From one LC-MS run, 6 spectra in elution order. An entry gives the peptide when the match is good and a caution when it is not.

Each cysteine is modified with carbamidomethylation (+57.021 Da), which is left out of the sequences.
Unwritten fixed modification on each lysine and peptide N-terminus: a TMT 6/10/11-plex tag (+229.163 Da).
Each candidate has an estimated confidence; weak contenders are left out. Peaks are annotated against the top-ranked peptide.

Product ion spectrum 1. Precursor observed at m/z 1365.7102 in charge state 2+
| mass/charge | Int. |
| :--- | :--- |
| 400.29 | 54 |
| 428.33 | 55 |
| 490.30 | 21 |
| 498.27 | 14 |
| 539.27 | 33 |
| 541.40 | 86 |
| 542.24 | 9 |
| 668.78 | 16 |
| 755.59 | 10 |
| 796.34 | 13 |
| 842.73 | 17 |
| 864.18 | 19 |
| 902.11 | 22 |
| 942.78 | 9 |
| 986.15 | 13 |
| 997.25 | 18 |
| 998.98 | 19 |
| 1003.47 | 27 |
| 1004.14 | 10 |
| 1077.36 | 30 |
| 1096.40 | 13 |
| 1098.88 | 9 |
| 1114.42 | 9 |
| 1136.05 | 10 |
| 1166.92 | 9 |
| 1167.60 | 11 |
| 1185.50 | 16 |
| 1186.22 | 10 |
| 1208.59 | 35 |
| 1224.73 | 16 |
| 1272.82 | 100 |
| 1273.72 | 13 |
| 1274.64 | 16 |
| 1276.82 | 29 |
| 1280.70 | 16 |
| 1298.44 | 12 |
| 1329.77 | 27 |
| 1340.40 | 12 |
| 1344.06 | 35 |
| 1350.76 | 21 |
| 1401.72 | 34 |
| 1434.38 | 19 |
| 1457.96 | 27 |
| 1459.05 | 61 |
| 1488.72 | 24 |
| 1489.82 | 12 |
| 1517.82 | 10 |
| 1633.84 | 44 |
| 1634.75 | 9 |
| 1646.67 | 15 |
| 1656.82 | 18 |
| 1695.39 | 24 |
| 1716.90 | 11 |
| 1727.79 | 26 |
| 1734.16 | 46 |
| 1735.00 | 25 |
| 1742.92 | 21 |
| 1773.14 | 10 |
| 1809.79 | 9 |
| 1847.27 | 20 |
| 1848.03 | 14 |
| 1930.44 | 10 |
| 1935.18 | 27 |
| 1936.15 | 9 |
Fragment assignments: 400.29 is y3 | 428.33 is b2 | 498.27 is y4-NH3 | 541.40 is b3 | 542.24 is b3 iso1 | 1003.47 is y10 | 1224.73 is b11-NH3 | 1272.82 is y13 | 1273.72 is y13 iso1 | 1401.72 is y14 | 1457.96 is b13 | 1488.72 is y15 | 1489.82 is y15 iso1 | 1716.90 is y18-NH3
Leading candidate: VVIPASSITSGSEPTATTGASADQPR selected as M+1
Est. probability: 90%
Theoretical neutral mass: 2728.4082 Da
Matched intensity: 33%
Bond coverage: 7 of 25

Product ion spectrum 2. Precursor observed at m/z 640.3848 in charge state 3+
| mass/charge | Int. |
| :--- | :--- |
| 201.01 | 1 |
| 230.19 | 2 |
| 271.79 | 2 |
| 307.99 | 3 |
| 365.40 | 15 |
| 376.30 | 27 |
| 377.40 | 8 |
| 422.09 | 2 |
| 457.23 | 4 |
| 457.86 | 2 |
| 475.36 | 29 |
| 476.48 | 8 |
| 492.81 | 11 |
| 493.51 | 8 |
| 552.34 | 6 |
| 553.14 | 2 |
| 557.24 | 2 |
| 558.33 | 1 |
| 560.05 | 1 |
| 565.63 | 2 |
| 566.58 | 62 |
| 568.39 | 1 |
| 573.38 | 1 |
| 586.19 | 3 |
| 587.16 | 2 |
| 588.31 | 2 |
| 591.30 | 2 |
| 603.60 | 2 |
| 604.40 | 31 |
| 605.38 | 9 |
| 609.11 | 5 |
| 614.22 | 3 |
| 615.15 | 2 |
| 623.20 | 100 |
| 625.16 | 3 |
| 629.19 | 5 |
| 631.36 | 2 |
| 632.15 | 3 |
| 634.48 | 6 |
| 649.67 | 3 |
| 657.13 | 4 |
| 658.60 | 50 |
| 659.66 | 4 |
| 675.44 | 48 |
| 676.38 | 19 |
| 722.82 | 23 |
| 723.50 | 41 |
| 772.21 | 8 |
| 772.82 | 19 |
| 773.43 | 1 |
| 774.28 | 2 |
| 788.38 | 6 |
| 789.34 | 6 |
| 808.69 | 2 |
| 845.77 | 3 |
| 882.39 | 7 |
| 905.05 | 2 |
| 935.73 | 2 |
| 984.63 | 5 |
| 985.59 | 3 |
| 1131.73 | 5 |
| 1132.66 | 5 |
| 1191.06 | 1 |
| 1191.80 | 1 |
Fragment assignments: 365.40 is b4^2+ | 376.30 is y1 | 377.40 is y1 iso1 | 475.36 is y2 | 476.48 is y2 iso1 | 492.81 is b7^2+ | 566.58 is b8^2+ | 604.40 is y3 | 605.38 is y3 iso1 | 623.20 is b9^2+ | 658.60 is b10^2+ | 675.44 is y4 | 676.38 is y4 iso1 | 722.82 is b11^2+ | 772.82 is b12^2+ | 935.73 is y6 | 984.63 is b7 | 985.59 is b7 iso1 | 1131.73 is b8
Leading candidate: LRDDIAAFIAQ(+0.98)VK
Est. probability: 99%
Theoretical neutral mass: 1918.1293 Da
Precursor error: +1.7 ppm
Matched intensity: 73%
Bond coverage: 7 of 12

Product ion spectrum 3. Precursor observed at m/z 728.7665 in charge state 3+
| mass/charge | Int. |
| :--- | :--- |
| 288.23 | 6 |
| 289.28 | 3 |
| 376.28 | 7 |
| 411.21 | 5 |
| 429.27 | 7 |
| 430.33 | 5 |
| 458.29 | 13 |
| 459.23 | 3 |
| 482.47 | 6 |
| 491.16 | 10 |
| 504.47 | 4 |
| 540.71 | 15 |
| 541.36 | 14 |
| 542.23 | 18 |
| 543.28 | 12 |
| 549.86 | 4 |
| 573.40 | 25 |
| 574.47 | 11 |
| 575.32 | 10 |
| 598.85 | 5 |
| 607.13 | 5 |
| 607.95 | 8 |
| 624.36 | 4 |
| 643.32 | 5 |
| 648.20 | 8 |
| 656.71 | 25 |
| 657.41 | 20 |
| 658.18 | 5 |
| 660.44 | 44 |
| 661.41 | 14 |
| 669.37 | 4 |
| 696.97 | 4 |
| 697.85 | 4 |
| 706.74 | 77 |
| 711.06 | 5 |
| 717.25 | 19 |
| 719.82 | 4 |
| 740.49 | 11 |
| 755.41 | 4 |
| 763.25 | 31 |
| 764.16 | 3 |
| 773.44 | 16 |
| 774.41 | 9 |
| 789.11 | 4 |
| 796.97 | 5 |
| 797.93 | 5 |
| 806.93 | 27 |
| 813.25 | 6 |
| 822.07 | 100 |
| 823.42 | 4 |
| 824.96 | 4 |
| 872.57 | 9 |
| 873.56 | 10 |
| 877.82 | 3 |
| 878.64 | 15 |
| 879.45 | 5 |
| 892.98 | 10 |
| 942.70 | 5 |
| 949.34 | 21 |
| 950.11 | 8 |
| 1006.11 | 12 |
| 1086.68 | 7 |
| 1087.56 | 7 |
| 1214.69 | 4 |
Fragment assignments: 288.23 is y2 | 458.29 is y4 | 459.23 is y4 iso1 | 549.86 is b9^2+ | 573.40 is y5 | 574.47 is y5 iso1 | 643.32 is y6-NH3 | 656.71 is b11^2+ | 660.44 is y6 | 661.41 is y6 iso1 | 706.74 is b12^2+ | 740.49 is b5 | 755.41 is y7-H2O | 763.25 is b13^2+ | 773.44 is y7 | 774.41 is y7 iso1 | 806.93 is b14^2+ | 872.57 is y8 | 892.98 is b16^2+ | 949.34 is b17^2+ | 1086.68 is y10
Leading candidate: VIQGLGTTVDVVLSN(+0.98)GILR
Est. probability: 95%
Theoretical neutral mass: 2183.2728 Da
Precursor error: +2.2 ppm
Matched intensity: 47%
Bond coverage: 9 of 18

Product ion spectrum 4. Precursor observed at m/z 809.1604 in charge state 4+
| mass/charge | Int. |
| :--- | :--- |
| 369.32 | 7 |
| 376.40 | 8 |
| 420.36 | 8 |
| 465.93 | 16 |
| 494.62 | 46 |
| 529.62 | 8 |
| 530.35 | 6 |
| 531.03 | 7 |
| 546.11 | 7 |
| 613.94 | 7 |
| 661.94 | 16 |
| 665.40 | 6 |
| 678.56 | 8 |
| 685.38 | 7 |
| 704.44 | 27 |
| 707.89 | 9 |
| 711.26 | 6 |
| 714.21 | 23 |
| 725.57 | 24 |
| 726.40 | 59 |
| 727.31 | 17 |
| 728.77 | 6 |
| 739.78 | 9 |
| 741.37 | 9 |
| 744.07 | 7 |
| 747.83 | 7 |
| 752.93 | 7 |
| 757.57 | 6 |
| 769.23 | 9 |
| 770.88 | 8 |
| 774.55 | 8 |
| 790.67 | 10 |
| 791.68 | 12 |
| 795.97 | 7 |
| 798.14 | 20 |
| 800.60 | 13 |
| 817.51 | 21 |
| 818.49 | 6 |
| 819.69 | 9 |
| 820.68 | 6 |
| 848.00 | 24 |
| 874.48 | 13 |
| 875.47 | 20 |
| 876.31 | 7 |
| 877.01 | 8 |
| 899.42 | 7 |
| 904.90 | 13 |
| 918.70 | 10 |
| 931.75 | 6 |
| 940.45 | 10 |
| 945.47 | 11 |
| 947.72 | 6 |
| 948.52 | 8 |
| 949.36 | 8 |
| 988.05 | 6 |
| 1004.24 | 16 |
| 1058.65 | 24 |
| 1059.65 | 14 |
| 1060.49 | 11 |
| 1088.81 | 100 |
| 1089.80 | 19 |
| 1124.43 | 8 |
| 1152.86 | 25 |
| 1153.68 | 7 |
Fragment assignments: 494.62 is b7^2+ | 704.44 is b4 | 726.40 is y20^3+ | 741.37 is y13^2+ | 817.51 is b5 | 818.49 is b5 iso1 | 848.00 is y15^2+ | 904.90 is y16^2+ | 1058.65 is b8 | 1059.65 is b8 iso1 | 1088.81 is y20^2+ | 1152.86 is y22^2+
Leading candidate: IFVDILGAPAEALVNCTPLEDFGGHHPD
Est. probability: 90%
Theoretical neutral mass: 3232.6066 Da
Precursor error: +1.8 ppm
Matched intensity: 42%
Bond coverage: 8 of 27
Peptide ends: one end was not made by the enzyme

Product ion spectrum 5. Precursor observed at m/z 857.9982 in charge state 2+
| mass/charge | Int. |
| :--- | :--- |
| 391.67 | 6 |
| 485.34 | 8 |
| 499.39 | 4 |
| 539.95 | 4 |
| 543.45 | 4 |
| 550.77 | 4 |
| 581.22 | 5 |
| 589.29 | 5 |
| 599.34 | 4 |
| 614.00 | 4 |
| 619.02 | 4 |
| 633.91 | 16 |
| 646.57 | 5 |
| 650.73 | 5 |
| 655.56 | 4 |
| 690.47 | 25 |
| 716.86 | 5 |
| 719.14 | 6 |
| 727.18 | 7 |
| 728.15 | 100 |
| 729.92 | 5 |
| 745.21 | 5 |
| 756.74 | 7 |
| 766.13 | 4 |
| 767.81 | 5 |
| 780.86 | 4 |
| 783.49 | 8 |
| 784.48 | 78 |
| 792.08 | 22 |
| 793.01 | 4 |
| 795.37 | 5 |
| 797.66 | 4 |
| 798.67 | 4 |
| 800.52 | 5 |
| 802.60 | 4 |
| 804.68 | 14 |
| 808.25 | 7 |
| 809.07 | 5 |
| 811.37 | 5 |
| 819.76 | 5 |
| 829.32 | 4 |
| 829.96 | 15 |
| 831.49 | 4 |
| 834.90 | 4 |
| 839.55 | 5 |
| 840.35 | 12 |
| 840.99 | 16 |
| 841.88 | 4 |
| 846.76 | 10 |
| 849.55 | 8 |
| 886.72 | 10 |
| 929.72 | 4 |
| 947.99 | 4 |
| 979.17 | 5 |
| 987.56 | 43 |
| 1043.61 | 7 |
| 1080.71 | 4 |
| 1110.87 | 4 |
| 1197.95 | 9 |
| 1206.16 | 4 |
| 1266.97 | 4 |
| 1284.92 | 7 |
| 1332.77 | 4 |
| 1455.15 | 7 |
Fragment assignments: 829.96 is y8 | 886.72 is b6 | 987.56 is b7 | 1043.61 is y10 | 1197.95 is b9 | 1266.97 is b10-H2O | 1284.92 is b10 | 1455.15 is b12
Leading candidate: VVLMDVTPLSLGIE
Est. probability: 65%

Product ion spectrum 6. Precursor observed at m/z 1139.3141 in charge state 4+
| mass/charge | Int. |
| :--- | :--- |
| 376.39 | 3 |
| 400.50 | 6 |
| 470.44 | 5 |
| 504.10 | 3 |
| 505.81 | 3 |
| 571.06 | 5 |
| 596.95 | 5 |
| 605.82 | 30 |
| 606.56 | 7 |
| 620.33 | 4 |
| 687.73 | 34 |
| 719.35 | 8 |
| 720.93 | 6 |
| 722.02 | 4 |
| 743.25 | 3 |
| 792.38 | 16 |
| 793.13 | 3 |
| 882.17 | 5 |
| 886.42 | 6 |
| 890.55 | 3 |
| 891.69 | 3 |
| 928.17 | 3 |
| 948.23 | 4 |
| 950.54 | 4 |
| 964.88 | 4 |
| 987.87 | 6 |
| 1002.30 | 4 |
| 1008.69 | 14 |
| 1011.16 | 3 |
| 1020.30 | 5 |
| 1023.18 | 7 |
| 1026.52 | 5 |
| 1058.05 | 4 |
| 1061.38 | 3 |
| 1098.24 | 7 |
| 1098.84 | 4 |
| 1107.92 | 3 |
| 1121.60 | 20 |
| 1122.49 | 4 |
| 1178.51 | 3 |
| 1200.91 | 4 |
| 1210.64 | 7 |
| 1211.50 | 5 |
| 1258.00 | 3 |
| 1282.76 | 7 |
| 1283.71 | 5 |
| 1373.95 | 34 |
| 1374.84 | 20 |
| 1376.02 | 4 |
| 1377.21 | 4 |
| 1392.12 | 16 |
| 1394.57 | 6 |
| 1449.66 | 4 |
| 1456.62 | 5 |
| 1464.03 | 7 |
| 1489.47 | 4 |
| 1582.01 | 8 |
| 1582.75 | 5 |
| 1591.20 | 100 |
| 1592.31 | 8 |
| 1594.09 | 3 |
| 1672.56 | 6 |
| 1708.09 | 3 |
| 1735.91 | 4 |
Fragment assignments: 376.39 is y1 | 605.82 is b10^2+ | 620.33 is y3 | 687.73 is b11^2+ | 719.35 is b5 | 792.38 is y5 | 1008.69 is b8-H2O | 1026.52 is b8 | 1210.64 is b10 | 1211.50 is b10 iso1 | 1373.95 is b11 | 1374.84 is b11 iso1 | 1392.12 is y24^2+ | 1591.20 is y28^2+ | 1672.56 is y29^2+ | 1735.91 is y14
Leading candidate: VAFTAYGSLAYPN(+0.98)GEPASDVVMALYQGSSLQDEVATDEK selected as M+1
Est. probability: 70%
Could also be: VAFTAYGSLAYPNGEPASDVVMALYQ(+0.98)GSSLQDEVATDEK selected as M+1, probability 10%; VAFTAYGSLAYPNGEPASDVVMALYQGSSLQ(+0.98)DEVATDEK selected as M+1, probability 10%

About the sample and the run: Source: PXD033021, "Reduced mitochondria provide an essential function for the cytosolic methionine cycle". The sample originates from Paratrimastix pyriformis. Conditions of this sample: material: cells; tmt channels: differential centrifugation subcellular fractions (LOPIT). The sample was digested using trypsin. Acquisition details: instrument Orbitrap Fusion, fragmentation CID. Fragment tolerance: 0.5 m/z.